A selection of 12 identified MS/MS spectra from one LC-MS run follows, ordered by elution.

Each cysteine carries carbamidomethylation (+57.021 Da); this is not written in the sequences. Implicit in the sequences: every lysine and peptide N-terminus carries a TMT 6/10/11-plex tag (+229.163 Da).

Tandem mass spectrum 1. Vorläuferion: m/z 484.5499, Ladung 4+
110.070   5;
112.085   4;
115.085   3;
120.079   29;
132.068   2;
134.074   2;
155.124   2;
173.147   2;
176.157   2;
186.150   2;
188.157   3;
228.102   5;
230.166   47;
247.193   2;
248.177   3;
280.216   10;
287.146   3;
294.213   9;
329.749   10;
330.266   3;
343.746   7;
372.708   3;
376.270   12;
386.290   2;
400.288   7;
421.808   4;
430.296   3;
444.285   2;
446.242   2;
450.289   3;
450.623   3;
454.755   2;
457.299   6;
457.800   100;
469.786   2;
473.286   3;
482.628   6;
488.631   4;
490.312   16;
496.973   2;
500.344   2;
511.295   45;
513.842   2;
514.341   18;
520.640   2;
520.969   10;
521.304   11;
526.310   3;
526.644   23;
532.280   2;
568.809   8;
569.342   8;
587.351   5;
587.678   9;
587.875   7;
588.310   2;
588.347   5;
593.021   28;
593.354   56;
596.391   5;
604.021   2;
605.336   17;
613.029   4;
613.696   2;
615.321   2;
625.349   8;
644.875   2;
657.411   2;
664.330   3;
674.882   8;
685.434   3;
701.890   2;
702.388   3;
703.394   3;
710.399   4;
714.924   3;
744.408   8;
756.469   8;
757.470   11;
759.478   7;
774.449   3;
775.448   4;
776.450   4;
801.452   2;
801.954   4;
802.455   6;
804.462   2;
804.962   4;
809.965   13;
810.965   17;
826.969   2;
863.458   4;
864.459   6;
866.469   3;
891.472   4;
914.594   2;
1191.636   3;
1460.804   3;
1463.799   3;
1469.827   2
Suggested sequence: KVLDIFRDNK
Conf.: very strong
What each peak is:
376.270 → y1
490.312 → y2
605.336 → y3
454.755 → y5 2+
511.295 → y6 2+
568.809 → y7 2+
625.349 → y8 2+
674.882 → y9 2+
294.213 → b1 2+
343.746 → b2 2+
400.288 → b3 2+
914.594 → b4
457.800 → b4 2+
514.341 → b5 2+
587.875 → b6 2+
444.285 → b7 3+
482.628 → b8 3+
520.640 → b9 3+
473.286 → y2-NH3
588.310 → y3-NH3
744.408 → y4-NH3
372.708 → y4-NH3 2+
891.472 → y5-NH3
446.242 → y5-NH3 2+
657.411 → b7-NH3 2+
714.924 → b8-NH3 2+
532.280 → internal-DIFR
112.085 → R-NH3 immonium
120.079 → F immonium
230.166 → whole tag

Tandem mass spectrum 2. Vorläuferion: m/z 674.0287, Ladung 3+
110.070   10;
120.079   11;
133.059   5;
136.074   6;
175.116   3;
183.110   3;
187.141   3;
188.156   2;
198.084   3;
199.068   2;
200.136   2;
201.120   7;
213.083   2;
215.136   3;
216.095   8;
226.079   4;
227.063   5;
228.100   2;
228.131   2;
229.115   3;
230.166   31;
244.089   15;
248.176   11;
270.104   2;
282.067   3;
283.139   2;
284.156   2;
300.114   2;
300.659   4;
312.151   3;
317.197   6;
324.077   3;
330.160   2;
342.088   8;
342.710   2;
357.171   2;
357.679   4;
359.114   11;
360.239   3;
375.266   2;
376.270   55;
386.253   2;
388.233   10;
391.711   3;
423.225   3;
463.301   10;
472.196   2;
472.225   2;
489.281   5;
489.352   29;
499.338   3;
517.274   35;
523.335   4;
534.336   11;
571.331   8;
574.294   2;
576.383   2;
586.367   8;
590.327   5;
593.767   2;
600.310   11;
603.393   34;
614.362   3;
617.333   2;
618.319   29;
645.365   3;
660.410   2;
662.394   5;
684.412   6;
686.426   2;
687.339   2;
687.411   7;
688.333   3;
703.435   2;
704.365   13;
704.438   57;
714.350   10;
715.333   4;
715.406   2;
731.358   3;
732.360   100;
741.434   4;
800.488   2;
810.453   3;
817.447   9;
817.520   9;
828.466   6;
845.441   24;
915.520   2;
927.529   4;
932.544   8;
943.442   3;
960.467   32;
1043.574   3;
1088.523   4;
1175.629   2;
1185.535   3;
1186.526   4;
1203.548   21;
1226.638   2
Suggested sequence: SAETNIDQDITNLK
Conf.: very strong
What each peak is:
376.270 → y1
489.352 → y2
603.393 → y3
704.438 → y4
817.520 → y5
932.544 → y6
1175.629 → y8
317.197 → b1
388.233 → b2
517.274 → b3
618.319 → b4
732.360 → b5
845.441 → b6
960.467 → b7
1088.523 → b8
1203.548 → b9
586.367 → y3-NH3
686.426 → y4-H2O
687.411 → y4-NH3
800.488 → y5-NH3
915.520 → y6-NH3
1043.574 → y7-NH3
600.310 → b4-H2O
714.350 → b5-H2O
715.333 → b5-NH3
943.442 → b7-NH3
1185.535 → b9-H2O
1186.526 → b9-NH3
360.239 → a2
489.281 → a3
590.327 → a4
704.365 → a5
817.447 → a6
187.141 → internal-IT-CO
198.084 → internal-TN-H2O
200.136 → internal-NI-CO
201.120 → internal-ID-CO
215.136 → internal-IT
216.095 → internal-TN
228.131 → internal-NI
229.115 → internal-ID
244.089 → internal-DQ
312.151 → internal-DIT-H2O
330.160 → internal-DIT
357.171 → internal-IDQ
359.114 → internal-DQD
472.196 → internal-IDQD
230.166 → whole tag

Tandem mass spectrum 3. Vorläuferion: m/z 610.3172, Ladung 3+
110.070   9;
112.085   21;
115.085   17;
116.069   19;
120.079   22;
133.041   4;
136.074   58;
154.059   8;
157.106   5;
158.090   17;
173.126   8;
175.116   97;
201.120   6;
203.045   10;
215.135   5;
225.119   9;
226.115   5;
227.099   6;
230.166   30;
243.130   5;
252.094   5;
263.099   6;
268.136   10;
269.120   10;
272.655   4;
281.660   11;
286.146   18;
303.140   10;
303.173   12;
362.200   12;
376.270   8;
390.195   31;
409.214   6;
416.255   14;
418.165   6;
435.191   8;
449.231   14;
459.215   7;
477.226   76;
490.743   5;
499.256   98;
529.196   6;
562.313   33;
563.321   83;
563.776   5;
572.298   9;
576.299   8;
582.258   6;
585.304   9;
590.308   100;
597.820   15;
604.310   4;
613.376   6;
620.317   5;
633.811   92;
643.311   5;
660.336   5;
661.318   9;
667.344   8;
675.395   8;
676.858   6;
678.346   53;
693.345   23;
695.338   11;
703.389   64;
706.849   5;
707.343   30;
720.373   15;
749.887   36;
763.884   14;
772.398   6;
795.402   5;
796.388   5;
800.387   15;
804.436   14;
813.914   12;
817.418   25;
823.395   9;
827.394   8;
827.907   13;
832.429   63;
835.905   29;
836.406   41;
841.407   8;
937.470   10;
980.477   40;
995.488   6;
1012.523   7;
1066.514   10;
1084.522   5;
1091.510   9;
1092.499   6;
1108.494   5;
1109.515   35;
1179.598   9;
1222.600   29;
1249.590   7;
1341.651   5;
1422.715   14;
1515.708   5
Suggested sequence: CSILEYRDFLQR
Conf.: very strong
What each peak is:
175.116 → y1
303.173 → y2
416.255 → y3
563.321 → y4
678.346 → y5
499.256 → y7 2+
563.776 → y8 2+
620.317 → y9 2+
676.858 → y10 2+
720.373 → y11 2+
390.195 → b1
477.226 → b2
590.308 → b3
703.389 → b4
832.429 → b5
995.488 → b6
576.299 → b7 2+
633.811 → b8 2+
707.343 → b9 2+
763.884 → b10 2+
827.907 → b11 2+
157.106 → y1-H2O
158.090 → y1-NH3
286.146 → y2-NH3
660.336 → y5-H2O
661.318 → y5-NH3
817.418 → y6-NH3
409.214 → y6-NH3 2+
980.477 → y7-NH3
490.743 → y7-NH3 2+
1109.515 → y8-NH3
1222.600 → y9-NH3
1422.715 → y11-NH3
459.215 → b2-H2O
572.298 → b3-H2O
1249.590 → b8-NH3
362.200 → a1
449.231 → a2
562.313 → a3
675.395 → a4
804.436 → a5
604.310 → parent-H2O 3+
173.126 → internal-SI-CO
201.120 → internal-SI
215.135 → internal-LE-CO
225.119 → internal-LE-H2O
243.130 → internal-LE
263.099 → internal-DF
435.191 → internal-YRD
582.258 → internal-YRDF
112.085 → R-NH3 immonium
120.079 → F immonium
133.041 → C(cam) immonium
136.074 → Y immonium
230.166 → whole tag

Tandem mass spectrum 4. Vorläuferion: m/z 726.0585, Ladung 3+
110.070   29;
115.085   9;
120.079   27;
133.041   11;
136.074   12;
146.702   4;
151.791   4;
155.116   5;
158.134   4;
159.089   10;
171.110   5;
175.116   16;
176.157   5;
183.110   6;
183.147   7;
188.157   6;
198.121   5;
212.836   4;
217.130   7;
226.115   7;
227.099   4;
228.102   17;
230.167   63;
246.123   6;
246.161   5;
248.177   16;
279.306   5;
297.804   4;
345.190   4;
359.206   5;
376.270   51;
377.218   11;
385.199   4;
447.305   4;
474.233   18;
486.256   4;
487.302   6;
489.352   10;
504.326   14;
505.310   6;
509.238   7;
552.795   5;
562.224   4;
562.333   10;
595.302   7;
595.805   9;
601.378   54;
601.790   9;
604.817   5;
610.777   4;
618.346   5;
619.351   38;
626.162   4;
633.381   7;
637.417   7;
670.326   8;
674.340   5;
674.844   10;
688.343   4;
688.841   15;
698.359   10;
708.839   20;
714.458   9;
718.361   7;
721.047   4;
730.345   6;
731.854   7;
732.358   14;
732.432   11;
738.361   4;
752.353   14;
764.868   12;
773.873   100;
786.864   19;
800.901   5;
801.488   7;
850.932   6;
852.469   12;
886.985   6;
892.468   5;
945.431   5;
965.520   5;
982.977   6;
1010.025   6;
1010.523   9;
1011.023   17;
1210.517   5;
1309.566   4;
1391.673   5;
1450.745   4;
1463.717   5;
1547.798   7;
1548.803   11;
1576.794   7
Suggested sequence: EDGRVQAFGWSLPQK
Conf.: very strong
What each peak is:
376.270 → y1
504.326 → y2
601.378 → y3
714.458 → y4
801.488 → y5
359.206 → b1
474.233 → b2
595.302 → b9 2+
688.343 → b10 2+
731.854 → b11 2+
487.302 → y2-NH3
670.326 → b4-NH3
385.199 → b5-NH3 2+
120.079 → F immonium
159.089 → W immonium
230.167 → whole tag
595.805 → b9 2+ iso1

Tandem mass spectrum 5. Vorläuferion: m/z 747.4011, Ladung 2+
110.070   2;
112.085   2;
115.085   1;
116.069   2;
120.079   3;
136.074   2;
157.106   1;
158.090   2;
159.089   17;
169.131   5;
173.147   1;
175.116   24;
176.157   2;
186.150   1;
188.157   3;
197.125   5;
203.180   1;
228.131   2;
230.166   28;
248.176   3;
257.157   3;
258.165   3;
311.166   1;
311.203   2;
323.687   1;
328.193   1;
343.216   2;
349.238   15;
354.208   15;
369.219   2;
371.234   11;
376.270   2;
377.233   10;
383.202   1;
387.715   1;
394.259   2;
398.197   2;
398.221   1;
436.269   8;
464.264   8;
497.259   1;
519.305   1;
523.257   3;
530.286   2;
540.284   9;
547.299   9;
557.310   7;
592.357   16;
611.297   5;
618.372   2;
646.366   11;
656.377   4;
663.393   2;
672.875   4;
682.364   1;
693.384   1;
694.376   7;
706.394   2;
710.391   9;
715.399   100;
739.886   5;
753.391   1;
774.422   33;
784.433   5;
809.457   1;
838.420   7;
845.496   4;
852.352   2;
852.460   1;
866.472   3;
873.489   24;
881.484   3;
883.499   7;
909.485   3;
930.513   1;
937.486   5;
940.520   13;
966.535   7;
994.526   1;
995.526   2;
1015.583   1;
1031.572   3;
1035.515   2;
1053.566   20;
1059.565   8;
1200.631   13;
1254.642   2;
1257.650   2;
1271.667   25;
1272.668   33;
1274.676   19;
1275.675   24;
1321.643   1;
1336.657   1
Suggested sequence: FSM[+15.9949]VQVWPVR
Conf.: very strong
What each peak is:
175.116 → y1
371.234 → y3
557.310 → y4
656.377 → y5
784.433 → y6
883.499 → y7
377.233 → b1
464.264 → b2
611.297 → b3
838.420 → b5
937.486 → b6
157.106 → y1-H2O
158.090 → y1-NH3
257.157 → y2-NH3
354.208 → y3-NH3
540.284 → y4-NH3
866.472 → y7-NH3
966.535 → y8-CH4SO
1053.566 → y9-CH4SO
547.299 → b3-CH4SO
646.366 → b4-CH4SO
774.422 → b5-CH4SO
873.489 → b6-CH4SO
1059.565 → b7-CH4SO
349.238 → a1
436.269 → a2
715.399 → parent-CH4SO 2+
383.202 → internal-VWP
112.085 → R-NH3 immonium
120.079 → F immonium
159.089 → W immonium
230.166 → whole tag

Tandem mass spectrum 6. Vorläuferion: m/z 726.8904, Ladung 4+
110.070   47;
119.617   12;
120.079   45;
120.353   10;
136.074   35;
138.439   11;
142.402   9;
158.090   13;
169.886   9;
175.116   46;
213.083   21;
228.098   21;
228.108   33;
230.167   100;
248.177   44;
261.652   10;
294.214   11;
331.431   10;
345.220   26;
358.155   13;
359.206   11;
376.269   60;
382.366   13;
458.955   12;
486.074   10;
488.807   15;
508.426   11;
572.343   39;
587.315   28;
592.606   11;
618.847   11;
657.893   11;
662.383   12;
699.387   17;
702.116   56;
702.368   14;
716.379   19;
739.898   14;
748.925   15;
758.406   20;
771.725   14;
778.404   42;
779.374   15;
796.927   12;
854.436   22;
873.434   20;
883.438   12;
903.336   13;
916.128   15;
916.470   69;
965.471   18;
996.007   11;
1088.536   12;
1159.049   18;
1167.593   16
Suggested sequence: IKFEMEQNLRQGVDADINGLR
Conf.: strong
What each peak is:
175.116 → y1
345.220 → y3
572.343 → y5
758.406 → y7
873.434 → y8
488.807 → b4 2+
618.847 → b6 2+
739.898 → b8 2+
716.379 → b14 3+
778.404 → b16 3+
158.090 → y1-NH3
120.079 → F immonium
230.167 → whole tag

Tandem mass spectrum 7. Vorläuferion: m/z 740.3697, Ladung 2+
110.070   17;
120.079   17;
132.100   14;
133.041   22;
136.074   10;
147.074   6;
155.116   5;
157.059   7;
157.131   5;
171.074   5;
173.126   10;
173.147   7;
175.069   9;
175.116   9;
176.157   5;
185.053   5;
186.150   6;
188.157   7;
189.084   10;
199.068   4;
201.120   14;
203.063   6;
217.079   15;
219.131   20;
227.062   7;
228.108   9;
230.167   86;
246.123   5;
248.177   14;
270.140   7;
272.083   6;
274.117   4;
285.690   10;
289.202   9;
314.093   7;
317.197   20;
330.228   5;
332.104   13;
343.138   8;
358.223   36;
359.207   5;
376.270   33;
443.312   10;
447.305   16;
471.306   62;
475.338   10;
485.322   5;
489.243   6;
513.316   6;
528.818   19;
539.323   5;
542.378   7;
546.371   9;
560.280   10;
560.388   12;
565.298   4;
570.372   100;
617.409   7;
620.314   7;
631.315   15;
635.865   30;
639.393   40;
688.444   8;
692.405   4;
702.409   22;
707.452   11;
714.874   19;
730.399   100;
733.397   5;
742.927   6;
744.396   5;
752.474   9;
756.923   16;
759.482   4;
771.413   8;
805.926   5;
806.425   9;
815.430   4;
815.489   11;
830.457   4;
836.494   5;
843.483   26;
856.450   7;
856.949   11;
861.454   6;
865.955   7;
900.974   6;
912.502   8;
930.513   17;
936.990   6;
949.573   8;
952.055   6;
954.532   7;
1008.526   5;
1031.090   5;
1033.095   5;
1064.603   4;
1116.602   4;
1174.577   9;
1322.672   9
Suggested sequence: QIVCISEDSSL
Conf.: very strong
What each peak is:
132.100 → y1
219.131 → y2
358.223 → b1
471.306 → b2
570.372 → b3
730.399 → b4
843.483 → b5
930.513 → b6
1174.577 → b8
201.120 → y2-H2O
912.502 → b6-H2O
330.228 → a1
443.312 → a2
542.378 → a3
702.409 → a4
815.489 → a5
314.093 → internal-SED-H2O
332.104 → internal-SED
133.041 → C(cam) immonium
230.167 → whole tag
Looks chimeric with: SPVAKDVDLEFLAK [z=3] - y1 376.270, y2 447.305, b3 513.316, y3 560.388, y4 707.452, y5 836.494, y6 949.573, y7 1064.603

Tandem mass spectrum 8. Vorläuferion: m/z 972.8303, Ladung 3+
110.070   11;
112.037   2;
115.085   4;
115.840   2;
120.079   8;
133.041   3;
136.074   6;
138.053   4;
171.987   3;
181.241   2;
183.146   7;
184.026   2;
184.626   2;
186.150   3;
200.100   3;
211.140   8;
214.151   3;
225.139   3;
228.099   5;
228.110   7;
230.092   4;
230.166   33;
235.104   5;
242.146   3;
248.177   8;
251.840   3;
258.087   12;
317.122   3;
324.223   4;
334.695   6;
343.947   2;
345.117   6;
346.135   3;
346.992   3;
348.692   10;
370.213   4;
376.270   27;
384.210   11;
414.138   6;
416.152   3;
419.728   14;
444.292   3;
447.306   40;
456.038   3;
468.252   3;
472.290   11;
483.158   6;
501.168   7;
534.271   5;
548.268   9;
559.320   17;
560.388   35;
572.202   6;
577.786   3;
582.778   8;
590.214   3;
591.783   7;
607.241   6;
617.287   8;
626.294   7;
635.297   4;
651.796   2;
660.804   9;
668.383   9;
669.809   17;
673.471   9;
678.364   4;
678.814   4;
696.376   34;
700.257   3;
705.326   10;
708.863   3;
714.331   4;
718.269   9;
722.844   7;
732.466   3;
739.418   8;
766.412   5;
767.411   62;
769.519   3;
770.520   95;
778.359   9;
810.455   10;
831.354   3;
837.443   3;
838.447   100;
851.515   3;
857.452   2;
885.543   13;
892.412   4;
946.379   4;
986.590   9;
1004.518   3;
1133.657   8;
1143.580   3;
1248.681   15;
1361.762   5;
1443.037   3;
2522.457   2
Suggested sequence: LESHAAPCSSSAQLDFTDPLLAK
Conf.: very strong
What each peak is:
376.270 → y1
447.306 → y2
560.388 → y3
673.471 → y4
770.520 → y5
885.543 → y6
986.590 → y7
1133.657 → y8
1248.681 → y9
1361.762 → y10
472.290 → b2
559.320 → b3
696.376 → b4
348.692 → b4 2+
767.411 → b5
384.210 → b5 2+
838.447 → b6
419.728 → b6 2+
468.252 → b7 2+
548.268 → b8 2+
591.783 → b9 2+
635.297 → b10 2+
678.814 → b11 2+
714.331 → b12 2+
778.359 → b13 2+
892.412 → b15 2+
678.364 → b4-H2O
582.778 → b9-H2O 2+
626.294 → b10-H2O 2+
669.809 → b11-H2O 2+
705.326 → b12-H2O 2+
444.292 → a2
668.383 → a4
739.418 → a5
810.455 → a6
183.146 → internal-PL-CO
200.100 → internal-AQ
211.140 → internal-PL
214.151 → internal-QL-CO
230.092 → internal-PC-CO
242.146 → internal-QL
258.087 → internal-PC
324.223 → internal-PLL
345.117 → internal-PCS
416.152 → internal-APCS
590.214 → internal-PCSSSA
110.070 → H immonium
120.079 → F immonium
133.041 → C(cam) immonium
230.166 → whole tag

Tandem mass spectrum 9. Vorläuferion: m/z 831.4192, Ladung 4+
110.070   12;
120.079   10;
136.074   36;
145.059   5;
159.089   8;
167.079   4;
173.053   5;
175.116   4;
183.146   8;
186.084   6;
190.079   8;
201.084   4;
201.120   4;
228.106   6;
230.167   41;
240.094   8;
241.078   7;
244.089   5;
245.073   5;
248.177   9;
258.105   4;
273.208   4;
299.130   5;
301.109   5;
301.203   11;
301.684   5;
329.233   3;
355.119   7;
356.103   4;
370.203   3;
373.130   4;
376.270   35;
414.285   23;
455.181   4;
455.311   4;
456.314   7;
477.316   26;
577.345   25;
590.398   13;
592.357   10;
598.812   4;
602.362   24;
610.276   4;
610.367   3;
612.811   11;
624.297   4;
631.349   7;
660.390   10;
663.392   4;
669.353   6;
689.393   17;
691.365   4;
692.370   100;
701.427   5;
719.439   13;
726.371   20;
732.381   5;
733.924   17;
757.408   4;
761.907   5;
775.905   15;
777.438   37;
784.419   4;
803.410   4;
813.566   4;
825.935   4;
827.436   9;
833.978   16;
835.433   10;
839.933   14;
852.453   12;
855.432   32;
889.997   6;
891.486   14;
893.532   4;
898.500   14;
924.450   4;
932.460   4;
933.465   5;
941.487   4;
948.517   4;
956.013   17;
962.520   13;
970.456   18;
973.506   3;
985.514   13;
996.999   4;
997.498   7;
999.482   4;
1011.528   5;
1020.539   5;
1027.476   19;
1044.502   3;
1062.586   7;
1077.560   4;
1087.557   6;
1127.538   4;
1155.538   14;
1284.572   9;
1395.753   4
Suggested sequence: ALYDYDGQEQDELSFKAGDELTK
Conf.: very strong
What each peak is:
376.270 → y1
477.316 → y2
590.398 → y3
719.439 → y4
891.486 → y6
962.520 → y7
660.390 → y8 2+
733.924 → y9 2+
777.438 → y10 2+
833.978 → y11 2+
898.500 → y12 2+
956.013 → y13 2+
301.203 → b1
414.285 → b2
577.345 → b3
692.370 → b4
855.432 → b5
970.456 → b6
1027.476 → b7
1155.538 → b8
1284.572 → b9
701.427 → y4-H2O
1011.528 → y14-NH3 2+
273.208 → a1
827.436 → a5
999.482 → a7
1127.538 → a8
145.059 → internal-DG-CO
173.053 → internal-DG
186.084 → internal-GQ
201.120 → internal-LS
240.094 → internal-QE-H2O
244.089 → internal-QD
245.073 → internal-DE
258.105 → internal-QE
301.109 → internal-DGQ
355.119 → internal-EQD-H2O
373.130 → internal-EQD
592.357 → internal-SFK
663.392 → internal-SFKA
120.079 → F immonium
136.074 → Y immonium
230.167 → whole tag

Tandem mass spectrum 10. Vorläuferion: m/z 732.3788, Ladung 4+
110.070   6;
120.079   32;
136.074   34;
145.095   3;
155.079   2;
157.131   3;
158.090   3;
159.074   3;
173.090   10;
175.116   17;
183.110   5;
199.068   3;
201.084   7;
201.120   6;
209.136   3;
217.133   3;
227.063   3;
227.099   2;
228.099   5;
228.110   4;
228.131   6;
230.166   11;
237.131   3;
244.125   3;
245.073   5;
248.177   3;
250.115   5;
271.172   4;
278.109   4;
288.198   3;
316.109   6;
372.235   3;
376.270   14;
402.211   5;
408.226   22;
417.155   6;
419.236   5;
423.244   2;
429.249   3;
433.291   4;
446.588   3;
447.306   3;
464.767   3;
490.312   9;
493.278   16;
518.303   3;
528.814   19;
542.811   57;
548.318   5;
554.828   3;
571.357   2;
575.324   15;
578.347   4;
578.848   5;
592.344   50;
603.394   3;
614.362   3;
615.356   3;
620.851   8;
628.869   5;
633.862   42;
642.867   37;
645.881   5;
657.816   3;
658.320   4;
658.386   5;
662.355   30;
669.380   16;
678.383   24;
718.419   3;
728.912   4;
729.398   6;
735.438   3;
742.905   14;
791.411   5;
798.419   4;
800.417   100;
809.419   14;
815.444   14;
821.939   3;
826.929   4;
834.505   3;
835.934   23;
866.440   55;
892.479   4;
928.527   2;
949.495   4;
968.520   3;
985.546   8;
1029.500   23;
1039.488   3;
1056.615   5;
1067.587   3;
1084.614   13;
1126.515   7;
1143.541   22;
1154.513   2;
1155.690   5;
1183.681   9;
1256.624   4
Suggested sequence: NRTVDIGVVTAEDALNYGFSGVMLR
Conf.: very strong
What each peak is:
175.116 → y1
288.198 → y2
419.236 → y3
518.303 → y4
575.324 → y5
662.355 → y6
809.419 → y7
866.440 → y8
1029.500 → y9
1143.541 → y10
1256.624 → y11
815.444 → b5
408.226 → b5 2+
928.527 → b6
464.767 → b6 2+
985.546 → b7
493.278 → b7 2+
1084.614 → b8
542.811 → b8 2+
1183.681 → b9
592.344 → b9 2+
642.867 → b10 2+
678.383 → b11 2+
742.905 → b12 2+
800.417 → b13 2+
835.934 → b14 2+
892.479 → b15 2+
949.495 → b16 2+
158.090 → y1-NH3
271.172 → y2-NH3
402.211 → y3-NH3
791.411 → y7-H2O
1126.515 → y10-NH3
798.419 → b5-NH3
968.520 → b7-NH3
1067.587 → b8-NH3
633.862 → b10-H2O 2+
669.380 → b11-H2O 2+
826.929 → b14-H2O 2+
1056.615 → a8
1155.690 → a9
145.095 → internal-TA-CO
155.079 → internal-TA-H2O
173.090 → internal-TA
183.110 → internal-TV-H2O
201.084 → internal-AE
201.120 → internal-TV
227.063 → internal-ED-H2O
228.131 → internal-LN
244.125 → internal-SGV
245.073 → internal-ED
250.115 → internal-NY-CO
278.109 → internal-NY
316.109 → internal-AED
417.155 → internal-TAED
120.079 → F immonium
136.074 → Y immonium
230.166 → whole tag

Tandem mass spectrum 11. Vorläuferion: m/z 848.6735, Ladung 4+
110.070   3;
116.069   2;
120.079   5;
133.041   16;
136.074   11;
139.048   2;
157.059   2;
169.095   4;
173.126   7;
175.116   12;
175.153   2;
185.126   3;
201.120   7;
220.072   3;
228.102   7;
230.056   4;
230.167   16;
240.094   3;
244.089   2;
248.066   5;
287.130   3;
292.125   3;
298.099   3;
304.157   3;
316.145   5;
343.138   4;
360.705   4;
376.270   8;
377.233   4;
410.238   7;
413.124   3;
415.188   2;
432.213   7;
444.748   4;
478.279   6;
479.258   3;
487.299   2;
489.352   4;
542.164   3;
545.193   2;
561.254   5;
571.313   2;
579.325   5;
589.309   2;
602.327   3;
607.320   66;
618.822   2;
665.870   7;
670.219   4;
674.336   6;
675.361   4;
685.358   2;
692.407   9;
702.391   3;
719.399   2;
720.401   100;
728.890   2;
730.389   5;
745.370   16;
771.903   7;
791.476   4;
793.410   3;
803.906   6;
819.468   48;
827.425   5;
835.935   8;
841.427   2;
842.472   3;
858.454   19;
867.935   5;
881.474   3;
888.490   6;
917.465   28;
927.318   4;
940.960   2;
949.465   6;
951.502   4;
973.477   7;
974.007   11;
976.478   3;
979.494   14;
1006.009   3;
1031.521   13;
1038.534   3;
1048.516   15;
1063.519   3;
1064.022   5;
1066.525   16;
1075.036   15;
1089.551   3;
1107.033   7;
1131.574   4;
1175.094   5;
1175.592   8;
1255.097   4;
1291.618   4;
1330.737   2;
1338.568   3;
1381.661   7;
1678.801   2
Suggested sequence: FTELVCSLSDIYQM[+15.9949]EKDIAIEQER
Conf.: very strong
What each peak is:
175.116 → y1
304.157 → y2
432.213 → y3
561.254 → y4
674.336 → y5
745.370 → y6
858.454 → y7
973.477 → y8
1330.737 → y9
665.870 → y9 2+
730.389 → y10 2+
803.906 → y11 2+
867.935 → y12 2+
949.465 → y13 2+
1006.009 → y14 2+
1063.519 → y15 2+
1107.033 → y16 2+
377.233 → b1
478.279 → b2
607.320 → b3
720.401 → b4
819.468 → b5
979.494 → b6
1066.525 → b7
1381.661 → b10
287.130 → y2-NH3
415.188 → y3-NH3
841.427 → y7-NH3
771.903 → y11-CH4SO 2+
835.935 → y12-CH4SO 2+
917.465 → y13-CH4SO 2+
940.960 → y13-NH3 2+
974.007 → y14-CH4SO 2+
1031.521 → y15-CH4SO 2+
1075.036 → y16-CH4SO 2+
589.309 → b3-H2O
702.391 → b4-H2O
1048.516 → b7-H2O
579.325 → a3
692.407 → a4
791.476 → a5
951.502 → a6
1038.534 → a7
173.126 → internal-SL-CO
185.126 → internal-IA
201.120 → internal-SL
220.072 → internal-CS-CO
230.056 → internal-CS-H2O
248.066 → internal-CS
292.125 → internal-YQ
316.145 → internal-LSD
487.299 → internal-EK
602.327 → internal-EKD
120.079 → F immonium
133.041 → C(cam) immonium
136.074 → Y immonium
230.167 → whole tag
1064.022 → y15 2+ iso1

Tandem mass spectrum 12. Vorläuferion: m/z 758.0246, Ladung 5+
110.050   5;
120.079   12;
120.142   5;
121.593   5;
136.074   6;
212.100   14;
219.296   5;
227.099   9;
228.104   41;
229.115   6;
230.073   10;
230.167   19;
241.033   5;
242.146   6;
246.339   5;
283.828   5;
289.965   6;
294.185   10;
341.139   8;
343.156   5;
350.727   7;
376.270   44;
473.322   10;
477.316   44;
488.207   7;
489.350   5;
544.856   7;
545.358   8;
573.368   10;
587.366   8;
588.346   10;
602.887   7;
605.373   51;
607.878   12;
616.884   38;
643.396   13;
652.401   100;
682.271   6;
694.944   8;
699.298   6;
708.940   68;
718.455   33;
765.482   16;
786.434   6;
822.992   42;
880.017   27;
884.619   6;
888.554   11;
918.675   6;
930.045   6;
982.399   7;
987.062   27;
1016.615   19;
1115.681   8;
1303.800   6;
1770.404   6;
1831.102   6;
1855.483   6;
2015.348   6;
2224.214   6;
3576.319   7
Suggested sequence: AKLLGFGSALLDNVDPNPENFVGAGIIQTK
Conf.: very strong
What each peak is:
376.270 → y1
477.316 → y2
605.373 → y3
718.455 → y4
888.554 → y6
1016.615 → y8
1115.681 → y9
884.619 → b4
544.856 → b6 2+
573.368 → b7 2+
616.884 → b8 2+
1303.800 → b9
652.401 → b9 2+
708.940 → b10 2+
765.482 → b11 2+
822.992 → b12 2+
880.017 → b13 2+
987.062 → b15 2+
587.366 → y3-H2O
588.346 → y3-NH3
294.185 → y3-H2O 2+
350.727 → y4-H2O 2+
607.878 → b8-H2O 2+
643.396 → b9-H2O 2+
212.100 → internal-PN
227.099 → internal-PE
229.115 → internal-LD
230.073 → internal-DN
242.146 → internal-IQ
341.139 → internal-NPE
343.156 → internal-LDN
488.207 → internal-PENF
699.298 → internal-PNPENF
120.079 → F immonium
230.167 → whole tag
545.358 → b6 2+ iso1

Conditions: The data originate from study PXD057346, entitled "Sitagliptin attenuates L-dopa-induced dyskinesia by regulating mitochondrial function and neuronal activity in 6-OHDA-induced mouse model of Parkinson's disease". organism=Mus musculus. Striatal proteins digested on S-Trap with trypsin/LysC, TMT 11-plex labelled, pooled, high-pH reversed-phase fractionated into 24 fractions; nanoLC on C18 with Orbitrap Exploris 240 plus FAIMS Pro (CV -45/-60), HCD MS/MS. Sample details: run type: fraction series; material: striatum; mixed conditions: vehicle + L-dopa and sitagliptin + L-dopa; fraction: fraction 09. Proteolytic enzyme: trypsin. Run on Orbitrap Exploris 240, fragmented with HCD.